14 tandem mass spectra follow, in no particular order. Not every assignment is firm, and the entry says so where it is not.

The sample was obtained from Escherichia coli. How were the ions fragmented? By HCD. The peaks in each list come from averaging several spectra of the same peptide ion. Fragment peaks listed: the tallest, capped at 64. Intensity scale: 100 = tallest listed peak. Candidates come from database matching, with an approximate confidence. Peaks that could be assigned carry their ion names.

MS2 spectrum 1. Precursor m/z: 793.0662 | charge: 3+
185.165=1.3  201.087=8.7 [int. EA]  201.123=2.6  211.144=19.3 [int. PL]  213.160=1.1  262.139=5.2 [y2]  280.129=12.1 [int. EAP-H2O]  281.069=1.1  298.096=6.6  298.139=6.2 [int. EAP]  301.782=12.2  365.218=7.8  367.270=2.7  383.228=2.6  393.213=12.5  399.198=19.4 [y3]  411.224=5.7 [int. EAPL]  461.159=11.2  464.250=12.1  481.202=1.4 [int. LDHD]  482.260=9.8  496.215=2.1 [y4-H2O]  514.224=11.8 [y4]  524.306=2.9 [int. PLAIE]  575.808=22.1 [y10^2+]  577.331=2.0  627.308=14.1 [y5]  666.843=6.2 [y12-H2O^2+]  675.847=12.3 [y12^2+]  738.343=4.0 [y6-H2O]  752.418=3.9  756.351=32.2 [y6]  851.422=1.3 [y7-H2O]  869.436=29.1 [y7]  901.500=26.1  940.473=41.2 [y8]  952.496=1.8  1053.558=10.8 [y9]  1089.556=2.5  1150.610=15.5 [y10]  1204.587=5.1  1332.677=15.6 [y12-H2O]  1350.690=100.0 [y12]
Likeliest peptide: FPAIIY[Phospho]GGKEAPLAIELDHDK (0.99)
Cleavages seen: 10 of 20; Source protein: Large ribosomal subunit protein bL25 (rplY, P68919)

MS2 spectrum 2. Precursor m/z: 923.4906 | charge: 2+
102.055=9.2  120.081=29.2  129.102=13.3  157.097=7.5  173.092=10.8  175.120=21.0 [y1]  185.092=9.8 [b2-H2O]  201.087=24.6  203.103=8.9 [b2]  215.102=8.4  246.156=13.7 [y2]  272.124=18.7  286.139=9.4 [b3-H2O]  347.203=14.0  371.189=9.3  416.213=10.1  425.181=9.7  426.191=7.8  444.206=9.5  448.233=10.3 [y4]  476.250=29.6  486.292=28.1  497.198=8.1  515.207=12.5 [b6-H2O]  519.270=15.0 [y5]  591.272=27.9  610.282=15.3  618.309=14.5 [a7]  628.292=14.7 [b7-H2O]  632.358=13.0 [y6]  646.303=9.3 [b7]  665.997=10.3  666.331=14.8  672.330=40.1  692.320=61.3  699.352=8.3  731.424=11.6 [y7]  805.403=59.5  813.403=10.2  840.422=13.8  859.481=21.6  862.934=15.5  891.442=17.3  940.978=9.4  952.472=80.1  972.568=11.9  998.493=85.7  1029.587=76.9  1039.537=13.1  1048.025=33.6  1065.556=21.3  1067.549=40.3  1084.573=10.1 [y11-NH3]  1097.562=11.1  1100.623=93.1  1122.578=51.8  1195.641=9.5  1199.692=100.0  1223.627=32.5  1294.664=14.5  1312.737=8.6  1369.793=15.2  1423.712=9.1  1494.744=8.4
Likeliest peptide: TTTGDGIVAGLQ[Deamidated]VLAAMAR (0.90)
Cleavages seen: 8 of 18; Source protein: Phosphoglucosamine mutase (glmM, P31120)

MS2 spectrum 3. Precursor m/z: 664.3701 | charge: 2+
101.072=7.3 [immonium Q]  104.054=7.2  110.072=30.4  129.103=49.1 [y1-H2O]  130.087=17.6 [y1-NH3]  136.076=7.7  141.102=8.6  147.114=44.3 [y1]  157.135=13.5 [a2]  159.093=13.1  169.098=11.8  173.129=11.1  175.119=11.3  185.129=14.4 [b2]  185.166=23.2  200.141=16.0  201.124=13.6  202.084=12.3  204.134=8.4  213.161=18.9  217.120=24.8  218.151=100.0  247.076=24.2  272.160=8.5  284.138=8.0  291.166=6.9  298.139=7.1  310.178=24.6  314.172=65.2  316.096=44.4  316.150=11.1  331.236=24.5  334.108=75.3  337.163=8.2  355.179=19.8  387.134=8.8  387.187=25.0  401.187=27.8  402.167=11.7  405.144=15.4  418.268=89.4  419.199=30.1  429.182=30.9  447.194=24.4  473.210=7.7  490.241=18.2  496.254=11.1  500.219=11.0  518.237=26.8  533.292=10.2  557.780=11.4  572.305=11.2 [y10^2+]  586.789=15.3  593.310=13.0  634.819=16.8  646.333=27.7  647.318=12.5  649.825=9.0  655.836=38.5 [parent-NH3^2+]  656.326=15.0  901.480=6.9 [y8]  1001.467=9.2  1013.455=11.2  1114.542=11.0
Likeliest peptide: ALLEVANRDAQK (0.70); else FEVNRHTLRR (0.10); else ALLEVANRDQAK (0.05); else another sequence or form (0.15)

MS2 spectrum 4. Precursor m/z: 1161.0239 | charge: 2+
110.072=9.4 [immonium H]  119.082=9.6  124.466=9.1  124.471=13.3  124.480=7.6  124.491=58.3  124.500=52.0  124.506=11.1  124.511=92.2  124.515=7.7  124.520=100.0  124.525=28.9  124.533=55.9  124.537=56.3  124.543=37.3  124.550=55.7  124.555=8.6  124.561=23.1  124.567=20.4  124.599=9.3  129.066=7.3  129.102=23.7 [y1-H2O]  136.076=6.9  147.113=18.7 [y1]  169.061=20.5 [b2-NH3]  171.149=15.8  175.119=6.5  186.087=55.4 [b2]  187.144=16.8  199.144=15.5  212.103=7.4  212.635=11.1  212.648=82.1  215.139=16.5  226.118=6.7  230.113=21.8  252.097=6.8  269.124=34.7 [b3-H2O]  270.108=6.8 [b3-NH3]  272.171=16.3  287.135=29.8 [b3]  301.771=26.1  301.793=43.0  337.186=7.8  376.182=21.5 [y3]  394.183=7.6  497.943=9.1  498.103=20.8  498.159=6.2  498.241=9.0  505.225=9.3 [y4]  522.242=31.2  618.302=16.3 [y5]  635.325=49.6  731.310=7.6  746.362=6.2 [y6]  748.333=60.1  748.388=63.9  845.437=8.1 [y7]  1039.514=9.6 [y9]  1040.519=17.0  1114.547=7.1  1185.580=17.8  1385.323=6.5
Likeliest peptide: GQTLTQATS[Phospho]DAQGHVQLENDK (0.30); else GQTLT[Phospho]QATSDAQGHVQLENDK (0.30); else GQTLTQAT[Phospho]SDAQGHVQLENDK (0.25); else another sequence or form (0.15)
These differ only in where the modification sits.
Source protein: Alpha-2-macroglobulin (yfhM, P76578)

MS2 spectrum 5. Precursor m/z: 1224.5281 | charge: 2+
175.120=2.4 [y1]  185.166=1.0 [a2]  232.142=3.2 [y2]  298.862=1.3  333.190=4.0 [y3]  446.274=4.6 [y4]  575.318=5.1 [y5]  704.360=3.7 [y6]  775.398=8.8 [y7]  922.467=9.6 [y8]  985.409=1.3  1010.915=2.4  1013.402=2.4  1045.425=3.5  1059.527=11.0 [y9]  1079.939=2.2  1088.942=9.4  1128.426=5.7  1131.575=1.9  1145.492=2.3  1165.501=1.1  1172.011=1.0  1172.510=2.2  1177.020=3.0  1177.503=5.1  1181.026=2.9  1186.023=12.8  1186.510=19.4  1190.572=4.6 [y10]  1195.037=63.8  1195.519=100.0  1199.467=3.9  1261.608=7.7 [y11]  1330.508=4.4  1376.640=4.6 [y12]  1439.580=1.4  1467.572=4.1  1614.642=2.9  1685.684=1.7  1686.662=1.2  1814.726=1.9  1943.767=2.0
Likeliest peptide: VLSC[Carbamidomethyl]GNGGSHCDAMHFAEELTGR (0.99)
Cleavages seen: 12 of 22; Source protein: Phosphoheptose isomerase (gmhA, P63224)

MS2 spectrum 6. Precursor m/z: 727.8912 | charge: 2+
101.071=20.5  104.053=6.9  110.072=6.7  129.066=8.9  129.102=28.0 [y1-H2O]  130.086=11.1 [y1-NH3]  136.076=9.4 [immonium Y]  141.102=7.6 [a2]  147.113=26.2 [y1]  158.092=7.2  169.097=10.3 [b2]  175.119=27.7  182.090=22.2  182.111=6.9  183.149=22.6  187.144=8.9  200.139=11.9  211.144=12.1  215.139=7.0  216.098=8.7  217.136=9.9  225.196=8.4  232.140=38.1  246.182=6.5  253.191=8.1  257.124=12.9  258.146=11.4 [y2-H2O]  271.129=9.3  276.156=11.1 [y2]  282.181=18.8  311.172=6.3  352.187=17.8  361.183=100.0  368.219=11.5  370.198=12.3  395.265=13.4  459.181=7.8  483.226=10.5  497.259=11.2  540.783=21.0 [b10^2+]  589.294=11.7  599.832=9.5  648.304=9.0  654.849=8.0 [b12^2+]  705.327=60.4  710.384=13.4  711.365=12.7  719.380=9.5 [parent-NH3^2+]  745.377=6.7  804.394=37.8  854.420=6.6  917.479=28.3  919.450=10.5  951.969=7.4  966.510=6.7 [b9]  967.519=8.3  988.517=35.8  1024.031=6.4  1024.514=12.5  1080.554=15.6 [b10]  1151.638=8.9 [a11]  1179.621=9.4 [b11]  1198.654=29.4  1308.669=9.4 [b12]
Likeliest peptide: PANGPRPLYNVEK (0.90)
Cleavages seen: 5 of 12; Source protein: Membrane protein insertase YidC (yidC, P25714)
Probable co-eluting peptide: AGQPIALVGSSGGQGR, charge 2, m/z 727.89; its peaks: 129.066: b2, 175.119: y1, 232.140: y2, 257.124: b3, 648.304: y7, 705.327: y8, 804.394: y9, 917.479: y10, 988.517: y11, 1198.654: y13

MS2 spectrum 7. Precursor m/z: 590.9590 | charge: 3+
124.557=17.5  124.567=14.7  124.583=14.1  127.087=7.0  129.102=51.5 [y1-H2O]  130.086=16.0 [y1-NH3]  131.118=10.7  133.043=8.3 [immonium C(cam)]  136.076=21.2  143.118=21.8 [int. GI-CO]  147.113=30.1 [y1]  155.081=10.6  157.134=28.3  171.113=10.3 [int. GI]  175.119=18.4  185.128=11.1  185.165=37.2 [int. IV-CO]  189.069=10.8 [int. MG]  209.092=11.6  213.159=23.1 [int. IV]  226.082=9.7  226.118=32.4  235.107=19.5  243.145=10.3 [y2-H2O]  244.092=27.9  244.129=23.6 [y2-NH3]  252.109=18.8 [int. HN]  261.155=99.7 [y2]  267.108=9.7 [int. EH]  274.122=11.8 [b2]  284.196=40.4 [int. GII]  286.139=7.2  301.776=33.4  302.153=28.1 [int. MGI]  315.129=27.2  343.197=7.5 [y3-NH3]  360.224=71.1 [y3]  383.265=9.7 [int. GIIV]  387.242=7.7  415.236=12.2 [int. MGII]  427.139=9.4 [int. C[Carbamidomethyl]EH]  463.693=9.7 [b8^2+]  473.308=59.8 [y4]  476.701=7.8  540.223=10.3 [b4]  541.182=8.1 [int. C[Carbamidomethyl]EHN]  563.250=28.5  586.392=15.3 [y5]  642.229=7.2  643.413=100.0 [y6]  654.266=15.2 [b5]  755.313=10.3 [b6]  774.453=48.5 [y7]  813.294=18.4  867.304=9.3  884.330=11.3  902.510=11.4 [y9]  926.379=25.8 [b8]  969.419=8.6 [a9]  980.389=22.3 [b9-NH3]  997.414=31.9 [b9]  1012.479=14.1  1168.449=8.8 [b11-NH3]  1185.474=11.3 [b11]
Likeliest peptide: IC[Carbamidomethyl]EHNTNGAMGIIVNK (0.99)
Cleavages seen: 13 of 15; Source protein: UPF0301 protein YqgE (yqgE, P0A8W5)

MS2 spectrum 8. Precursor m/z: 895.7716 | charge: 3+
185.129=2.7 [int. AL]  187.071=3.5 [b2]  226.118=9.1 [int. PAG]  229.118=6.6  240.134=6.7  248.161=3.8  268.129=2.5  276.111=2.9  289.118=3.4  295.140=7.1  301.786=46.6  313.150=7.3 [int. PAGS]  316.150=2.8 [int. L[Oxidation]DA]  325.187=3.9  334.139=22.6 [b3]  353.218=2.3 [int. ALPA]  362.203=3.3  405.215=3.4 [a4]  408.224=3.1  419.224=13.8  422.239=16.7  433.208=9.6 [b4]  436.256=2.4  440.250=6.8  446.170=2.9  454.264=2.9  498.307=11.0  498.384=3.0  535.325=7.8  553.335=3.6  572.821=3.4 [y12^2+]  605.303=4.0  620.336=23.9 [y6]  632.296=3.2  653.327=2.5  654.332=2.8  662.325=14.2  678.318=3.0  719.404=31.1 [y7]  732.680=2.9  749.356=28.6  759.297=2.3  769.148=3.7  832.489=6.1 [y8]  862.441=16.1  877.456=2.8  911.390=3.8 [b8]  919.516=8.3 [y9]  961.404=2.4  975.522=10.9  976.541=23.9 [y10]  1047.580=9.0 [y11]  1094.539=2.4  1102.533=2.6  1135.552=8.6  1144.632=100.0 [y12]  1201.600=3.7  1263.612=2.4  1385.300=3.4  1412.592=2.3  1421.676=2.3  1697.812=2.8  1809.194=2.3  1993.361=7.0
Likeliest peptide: DAFVSNNYDSL[Oxidation]DALPAGSIVGTSSLR (0.90)
Cleavages seen: 11 of 25; Source protein: Porphobilinogen deaminase (hemC, P06983)

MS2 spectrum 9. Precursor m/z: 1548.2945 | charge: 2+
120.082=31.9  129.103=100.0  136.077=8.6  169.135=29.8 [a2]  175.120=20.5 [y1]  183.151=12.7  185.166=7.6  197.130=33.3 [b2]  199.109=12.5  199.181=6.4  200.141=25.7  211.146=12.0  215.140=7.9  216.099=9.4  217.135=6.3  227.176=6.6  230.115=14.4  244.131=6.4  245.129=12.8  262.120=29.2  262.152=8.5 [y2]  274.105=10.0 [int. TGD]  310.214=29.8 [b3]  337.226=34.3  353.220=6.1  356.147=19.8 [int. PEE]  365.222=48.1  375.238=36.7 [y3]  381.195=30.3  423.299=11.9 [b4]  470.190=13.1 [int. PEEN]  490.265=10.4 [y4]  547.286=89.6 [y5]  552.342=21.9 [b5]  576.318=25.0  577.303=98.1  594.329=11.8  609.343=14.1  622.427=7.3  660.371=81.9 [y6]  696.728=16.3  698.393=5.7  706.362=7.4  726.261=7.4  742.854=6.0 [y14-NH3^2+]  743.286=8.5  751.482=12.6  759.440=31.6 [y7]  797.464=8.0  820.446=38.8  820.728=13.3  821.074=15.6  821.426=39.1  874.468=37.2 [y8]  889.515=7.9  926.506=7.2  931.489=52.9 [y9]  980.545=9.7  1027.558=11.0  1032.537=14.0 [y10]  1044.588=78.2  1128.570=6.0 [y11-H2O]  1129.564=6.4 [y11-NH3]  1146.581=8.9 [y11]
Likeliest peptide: PVLLEPIM[Oxidation]KVEVETPEENTGDVIGDLSR (0.99)
Cleavages seen: 15 of 27; Source protein: Elongation factor G (fusA, P0A6M8)

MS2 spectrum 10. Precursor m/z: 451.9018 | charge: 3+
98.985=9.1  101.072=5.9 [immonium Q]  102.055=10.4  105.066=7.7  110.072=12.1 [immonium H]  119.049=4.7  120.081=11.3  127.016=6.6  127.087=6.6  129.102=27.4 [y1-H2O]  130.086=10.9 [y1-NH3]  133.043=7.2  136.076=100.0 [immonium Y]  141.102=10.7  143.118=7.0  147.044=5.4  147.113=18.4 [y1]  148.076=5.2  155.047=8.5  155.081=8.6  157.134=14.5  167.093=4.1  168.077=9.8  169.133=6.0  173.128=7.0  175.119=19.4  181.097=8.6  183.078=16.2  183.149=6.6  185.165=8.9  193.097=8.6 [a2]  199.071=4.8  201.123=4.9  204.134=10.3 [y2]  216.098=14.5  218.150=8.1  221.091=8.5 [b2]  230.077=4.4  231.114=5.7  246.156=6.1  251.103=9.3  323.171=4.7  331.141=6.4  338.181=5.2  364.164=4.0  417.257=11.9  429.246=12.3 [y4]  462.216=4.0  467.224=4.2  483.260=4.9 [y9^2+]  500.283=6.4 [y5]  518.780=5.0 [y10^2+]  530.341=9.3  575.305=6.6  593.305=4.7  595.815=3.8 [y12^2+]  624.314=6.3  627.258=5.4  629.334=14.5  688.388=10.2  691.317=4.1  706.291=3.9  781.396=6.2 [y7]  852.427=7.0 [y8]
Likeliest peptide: YGPALASH[Carbamidomethyl]APQGK (0.99)
Cleavages seen: 10 of 12; Source protein: Phosphoribosylformylglycinamidine synthase (purL, P15254)

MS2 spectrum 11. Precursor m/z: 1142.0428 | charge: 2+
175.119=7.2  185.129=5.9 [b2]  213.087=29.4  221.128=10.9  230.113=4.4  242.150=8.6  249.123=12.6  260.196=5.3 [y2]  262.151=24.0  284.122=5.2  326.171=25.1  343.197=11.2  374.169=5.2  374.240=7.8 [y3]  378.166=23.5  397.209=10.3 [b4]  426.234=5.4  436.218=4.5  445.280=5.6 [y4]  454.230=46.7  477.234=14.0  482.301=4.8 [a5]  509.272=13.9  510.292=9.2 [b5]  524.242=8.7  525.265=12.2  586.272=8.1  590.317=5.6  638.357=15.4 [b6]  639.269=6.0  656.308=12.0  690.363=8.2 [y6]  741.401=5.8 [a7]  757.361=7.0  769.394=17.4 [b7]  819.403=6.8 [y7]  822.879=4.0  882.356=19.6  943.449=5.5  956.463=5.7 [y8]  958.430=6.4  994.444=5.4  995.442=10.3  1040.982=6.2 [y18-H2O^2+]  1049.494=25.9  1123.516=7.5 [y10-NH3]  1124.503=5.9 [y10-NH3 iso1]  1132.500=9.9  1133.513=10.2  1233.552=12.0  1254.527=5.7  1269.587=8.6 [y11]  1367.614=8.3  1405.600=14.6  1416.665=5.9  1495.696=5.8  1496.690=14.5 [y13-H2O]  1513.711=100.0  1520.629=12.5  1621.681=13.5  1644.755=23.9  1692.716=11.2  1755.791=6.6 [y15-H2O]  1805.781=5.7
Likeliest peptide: IAPDLQMPF[Deamidated]EPSHENMANLK (0.99)
Cleavages seen: 12 of 19; Source protein: Pyrimidine/purine nucleotide 5'-monophosphate nucleosidase (ppnN, P0ADR8)

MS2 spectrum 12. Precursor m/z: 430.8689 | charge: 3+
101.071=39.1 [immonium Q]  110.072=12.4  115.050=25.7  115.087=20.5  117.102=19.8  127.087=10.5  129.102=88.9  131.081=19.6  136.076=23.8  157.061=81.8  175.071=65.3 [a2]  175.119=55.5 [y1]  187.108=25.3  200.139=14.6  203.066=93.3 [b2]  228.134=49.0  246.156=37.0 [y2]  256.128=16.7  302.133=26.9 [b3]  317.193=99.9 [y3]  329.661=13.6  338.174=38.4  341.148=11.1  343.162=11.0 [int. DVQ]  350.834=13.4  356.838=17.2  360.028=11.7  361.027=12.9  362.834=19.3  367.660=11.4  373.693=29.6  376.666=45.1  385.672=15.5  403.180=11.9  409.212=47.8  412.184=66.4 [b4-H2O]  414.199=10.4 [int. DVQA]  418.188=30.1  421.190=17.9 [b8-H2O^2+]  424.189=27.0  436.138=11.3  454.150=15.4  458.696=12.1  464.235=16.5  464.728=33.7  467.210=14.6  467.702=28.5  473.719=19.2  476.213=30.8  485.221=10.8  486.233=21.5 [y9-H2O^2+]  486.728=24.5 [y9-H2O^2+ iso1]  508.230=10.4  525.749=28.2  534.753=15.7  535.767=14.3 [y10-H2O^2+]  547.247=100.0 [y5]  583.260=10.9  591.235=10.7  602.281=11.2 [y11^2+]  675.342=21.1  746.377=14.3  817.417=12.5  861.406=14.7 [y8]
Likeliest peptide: SDVQAAK[Carboxy]DDAAR (0.99)
Cleavages seen: 8 of 11; Source protein: Major outer membrane lipoprotein Lpp (lpp, P69776)

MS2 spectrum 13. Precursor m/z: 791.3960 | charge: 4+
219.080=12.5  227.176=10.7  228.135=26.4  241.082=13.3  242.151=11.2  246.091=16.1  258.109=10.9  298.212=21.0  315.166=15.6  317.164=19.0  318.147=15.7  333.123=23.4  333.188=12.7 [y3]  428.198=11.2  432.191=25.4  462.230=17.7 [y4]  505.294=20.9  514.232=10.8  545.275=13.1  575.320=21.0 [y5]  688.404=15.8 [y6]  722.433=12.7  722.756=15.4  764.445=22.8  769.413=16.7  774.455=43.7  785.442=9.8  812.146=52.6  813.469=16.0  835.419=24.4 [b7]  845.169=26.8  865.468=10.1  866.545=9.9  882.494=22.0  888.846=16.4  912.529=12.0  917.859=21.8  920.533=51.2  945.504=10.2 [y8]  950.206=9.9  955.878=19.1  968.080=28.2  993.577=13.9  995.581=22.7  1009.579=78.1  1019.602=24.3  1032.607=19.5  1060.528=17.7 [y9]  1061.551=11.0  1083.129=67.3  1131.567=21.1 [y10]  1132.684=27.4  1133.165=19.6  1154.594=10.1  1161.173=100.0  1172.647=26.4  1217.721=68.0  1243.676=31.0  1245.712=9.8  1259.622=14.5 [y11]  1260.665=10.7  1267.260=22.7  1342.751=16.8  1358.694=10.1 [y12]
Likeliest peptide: TETKDFLPGMLDATAGGVVQADEQLLESAR (0.90)
Cleavages seen: 10 of 29; Source protein: Uncharacterized Nudix hydrolase YfcD (yfcD, P65556)

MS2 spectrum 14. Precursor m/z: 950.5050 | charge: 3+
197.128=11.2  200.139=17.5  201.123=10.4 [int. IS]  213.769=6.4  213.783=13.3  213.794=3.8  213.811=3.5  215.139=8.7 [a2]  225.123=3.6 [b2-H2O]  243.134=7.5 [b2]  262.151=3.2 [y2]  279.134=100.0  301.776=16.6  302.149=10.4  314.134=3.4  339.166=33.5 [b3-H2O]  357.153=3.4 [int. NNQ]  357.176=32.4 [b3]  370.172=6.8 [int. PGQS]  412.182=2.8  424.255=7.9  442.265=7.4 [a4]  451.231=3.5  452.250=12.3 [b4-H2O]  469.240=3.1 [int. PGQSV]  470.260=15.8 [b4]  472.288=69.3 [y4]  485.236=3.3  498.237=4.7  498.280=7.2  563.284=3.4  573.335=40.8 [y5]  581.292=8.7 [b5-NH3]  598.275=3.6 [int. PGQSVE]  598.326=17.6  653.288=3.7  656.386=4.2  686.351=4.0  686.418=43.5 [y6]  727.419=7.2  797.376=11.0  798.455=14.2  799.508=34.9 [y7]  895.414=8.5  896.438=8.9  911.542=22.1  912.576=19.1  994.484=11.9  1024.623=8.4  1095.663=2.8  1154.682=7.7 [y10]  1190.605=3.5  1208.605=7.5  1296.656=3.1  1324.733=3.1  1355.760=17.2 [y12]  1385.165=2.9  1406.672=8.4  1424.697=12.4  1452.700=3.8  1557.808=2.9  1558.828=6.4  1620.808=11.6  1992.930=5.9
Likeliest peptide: ELNLQPGQSVEAQ[Deamidated]VSNNQLILTPISR (0.40); else ELNLQPGQ[Deamidated]SVEAQVSNNQLILTPISR (0.40); else ELNLQ[Deamidated]PGQSVEAQVSNNQLILTPISR (0.10)
These differ only in where the modification sits.
Source protein: Antitoxin ChpS (chpS, P08365)